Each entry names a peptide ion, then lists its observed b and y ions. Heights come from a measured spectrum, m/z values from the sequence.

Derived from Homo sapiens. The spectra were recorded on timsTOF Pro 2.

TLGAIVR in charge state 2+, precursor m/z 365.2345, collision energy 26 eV
272.16 21 [b3]
387.27 38 [y3]
456.28 24 [b5]
458.31 29 [y4]
515.33 100 [y5]
628.41 26 [y6]

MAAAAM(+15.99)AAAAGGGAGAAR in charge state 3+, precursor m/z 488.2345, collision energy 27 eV
344.18 100 [y9++]
345.16 86 [b4]
630.81 73 [y16++]
666.33 66 [y17++]
904.40 84 [b11]
1018.44 57 [b13]

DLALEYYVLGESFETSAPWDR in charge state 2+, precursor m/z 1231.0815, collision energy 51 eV
413.24 38 [b4]
476.23 24 [y3]
542.28 37 [b5]
573.28 26 [y4]
644.32 23 [y5]
705.35 36 [b6]
731.35 30 [y6]
832.39 41 [y7]
868.41 100 [b7]
961.44 16 [y8]
967.48 33 [b8]
1080.56 25 [b9]
1108.51 23 [y9]
1137.58 21 [b10]
1195.54 21 [y10]
1266.63 8 [b11]
1324.58 15 [y11]
1353.66 21 [b12]
1381.60 28 [y12]
1494.69 22 [y13]

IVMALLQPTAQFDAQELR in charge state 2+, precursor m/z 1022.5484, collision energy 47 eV
213.16 100 [b2]
344.20 49 [b3]
415.24 49 [b4]
417.25 84 [y3]
528.32 53 [b5]
545.30 49 [y4]
616.34 57 [y5]
641.41 97 [b6]
731.37 65 [y6]
769.46 27 [b7]
866.52 38 [b8]
878.44 57 [y7]
1006.50 42 [y8]
1038.60 68 [b10]
1077.53 36 [y9]
1178.58 44 [y10]
1275.63 58 [y11]
1403.69 73 [y12]
1428.76 12 [b13]
1516.78 50 [y13]

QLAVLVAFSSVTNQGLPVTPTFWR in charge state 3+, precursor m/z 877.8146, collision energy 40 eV
313.19 34 [b3]
353.69 30 [y5++]
361.20 20 [y2]
404.21 38 [y6++]
412.26 28 [b4]
502.27 48 [y8++]
508.27 12 [y3]
525.34 15 [b5]
558.81 39 [y9++]
609.31 18 [y4]
624.41 28 [b6]
695.45 24 [b7]
706.37 33 [y5]
708.38 21 [y12++]
758.90 24 [y13++]
807.41 38 [y6]
808.43 10 [y14++]
842.51 24 [b8]
906.48 14 [y7]
929.55 12 [b9]
1003.54 100 [y8]
1004.52 35 [y18++]
1016.58 7 [b10]
1116.62 19 [y9]
1173.64 29 [y10]
1216.69 3 [b12]
1301.70 15 [y11]
1415.74 5 [y12]
1515.82 13 [b15]
1516.79 5 [y13]
1628.90 16 [b16]

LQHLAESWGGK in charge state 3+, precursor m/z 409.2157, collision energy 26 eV
261.16 90 [y3]
379.21 93 [b3]
447.24 100 [y4]
492.29 61 [b4]
492.75 64 [y9++]
534.27 70 [y5]
563.33 53 [b5]
663.31 76 [y6]
692.37 70 [b6]
734.35 31 [y7]
779.40 86 [b7]
847.43 58 [y8]

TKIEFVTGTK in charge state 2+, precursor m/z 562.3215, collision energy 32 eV
305.18 74 [y3]
343.23 41 [b3]
406.23 79 [y4]
505.30 77 [y5]
619.34 68 [b5]
652.37 46 [y6]
718.41 74 [b6]
781.41 100 [y7]
876.48 72 [b8]
894.49 93 [y8]
1022.59 21 [y9]